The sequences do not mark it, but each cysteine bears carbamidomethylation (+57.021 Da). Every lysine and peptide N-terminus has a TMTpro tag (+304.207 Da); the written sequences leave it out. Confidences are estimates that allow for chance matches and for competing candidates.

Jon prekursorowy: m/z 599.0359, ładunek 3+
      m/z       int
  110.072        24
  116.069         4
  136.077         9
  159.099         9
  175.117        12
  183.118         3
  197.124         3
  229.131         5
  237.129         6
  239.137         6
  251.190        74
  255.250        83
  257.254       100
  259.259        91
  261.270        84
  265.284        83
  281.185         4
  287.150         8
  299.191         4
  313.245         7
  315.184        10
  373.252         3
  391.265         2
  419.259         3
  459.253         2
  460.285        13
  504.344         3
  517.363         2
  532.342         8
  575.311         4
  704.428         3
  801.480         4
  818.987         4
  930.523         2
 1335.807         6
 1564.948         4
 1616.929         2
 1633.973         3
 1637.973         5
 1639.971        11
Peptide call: KQELLDALTR
Certainty: 0.90
Other contenders: none
Modified residues: only the fixed ones
Elemental formula: C67[13C]14H141N17[15N]4O23
Calculated monoisotopic mass: 1794.0860 Da
Precursor mass error: -0.1 ppm
Explained intensity: 6%
Backbone bonds with an ion: 5 of 9
Residues whose order the peaks leave open: K1-Q2, A7-T9
Marked peaks:
| m/z | ion |
|---|---|
| 175.117 | y_1 |
| 460.285 | y_4 |
| 575.311 | y_5 |
| 801.480 | y_7 |
| 930.523 | y_8 |
| 1335.807 | b_6 |

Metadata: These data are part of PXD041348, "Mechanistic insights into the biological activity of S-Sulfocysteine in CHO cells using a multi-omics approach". Organism(s): Cricetulus griseus. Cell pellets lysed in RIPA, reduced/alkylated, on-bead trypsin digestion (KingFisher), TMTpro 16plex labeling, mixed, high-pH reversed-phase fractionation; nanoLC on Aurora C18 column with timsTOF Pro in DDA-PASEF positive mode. Sample conditions: run type: fraction series; strain: CHO-K1 GS; material: cells; extract: tryptic peptides, high pH reversed-phase fraction; fraction: fraction 4. The proteins underwent trypsin digestion. MS instrument: timsTOF Pro.